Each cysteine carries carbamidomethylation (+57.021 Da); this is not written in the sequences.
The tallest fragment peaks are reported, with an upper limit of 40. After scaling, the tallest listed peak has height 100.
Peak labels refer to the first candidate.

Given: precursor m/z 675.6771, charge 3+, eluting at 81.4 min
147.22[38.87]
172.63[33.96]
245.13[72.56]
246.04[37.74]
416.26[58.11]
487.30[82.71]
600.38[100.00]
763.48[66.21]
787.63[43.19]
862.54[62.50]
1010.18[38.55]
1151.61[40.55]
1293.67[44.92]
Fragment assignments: y4 at 416.26 | y5 at 487.30 | y6 at 600.38 | b2 at 245.13
First choice: IMETADSFGCSLIIAGIAR - about even
Precursor neutral mass: 2024.009 Da

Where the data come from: Species in the dataset: Pseudomonas aeruginosa and Achromobacter xylosoxidans. The digestion used trypsin. Spectrometer: Q Exactive HF.